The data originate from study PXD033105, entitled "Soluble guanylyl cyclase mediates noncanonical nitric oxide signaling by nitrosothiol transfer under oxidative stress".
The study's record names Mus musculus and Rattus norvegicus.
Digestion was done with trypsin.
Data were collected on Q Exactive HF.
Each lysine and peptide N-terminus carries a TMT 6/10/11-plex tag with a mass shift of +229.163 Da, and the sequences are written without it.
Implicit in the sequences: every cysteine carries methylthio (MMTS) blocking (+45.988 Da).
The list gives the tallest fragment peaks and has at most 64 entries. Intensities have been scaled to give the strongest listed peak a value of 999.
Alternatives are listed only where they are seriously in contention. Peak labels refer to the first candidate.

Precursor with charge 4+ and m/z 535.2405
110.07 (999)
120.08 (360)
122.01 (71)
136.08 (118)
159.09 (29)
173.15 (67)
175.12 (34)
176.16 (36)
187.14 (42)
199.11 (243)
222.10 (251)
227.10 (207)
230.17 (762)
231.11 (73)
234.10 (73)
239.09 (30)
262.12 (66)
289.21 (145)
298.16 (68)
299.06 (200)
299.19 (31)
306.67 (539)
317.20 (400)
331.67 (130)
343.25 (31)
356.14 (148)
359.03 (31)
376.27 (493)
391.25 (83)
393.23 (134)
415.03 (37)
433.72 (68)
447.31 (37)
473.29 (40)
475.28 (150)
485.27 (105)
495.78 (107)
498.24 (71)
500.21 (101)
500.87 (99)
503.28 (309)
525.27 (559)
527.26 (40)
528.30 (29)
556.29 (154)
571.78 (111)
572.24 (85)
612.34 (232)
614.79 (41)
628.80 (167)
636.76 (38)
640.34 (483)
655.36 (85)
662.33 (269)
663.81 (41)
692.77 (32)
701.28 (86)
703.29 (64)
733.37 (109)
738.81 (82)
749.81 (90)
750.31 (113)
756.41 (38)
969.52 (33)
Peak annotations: {"y1": 376.27, "y2": 525.27, "y3": 662.33, "y3++": 331.67, "y4": 733.37, "y7++": 572.24, "y8++": 636.76, "y9++": 701.28, "y10++": 749.81, "y10+++": 500.21, "b1": 317.20, "b2": 503.28, "b3": 640.34, "b5++": 433.72, "b6++": 498.24, "b7++": 571.78, "b8++": 628.80, "b9++": 703.29, "b10++": 738.81, "y9-NH3++": 692.77, "b2-H2O": 485.27, "a1": 289.21, "a2": 475.28, "a3": 612.34, "internal-PE-CO": 199.11, "internal-PE": 227.10, "internal-FN": 262.12, "internal-PEE": 356.14, "H immonium": 110.07, "F immonium": 120.08, "W immonium": 159.09, "tag ion": 230.17, "y10++ isotope": 750.31}
Best match: SWHPEEFNCAHCK
Confidence: secure
Calculated monoisotopic mass: 2136.9408 Da
Precursor mass error: -3.7 ppm
Cleavages seen: 12 of 12
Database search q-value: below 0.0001
Order not shown by the fragments: none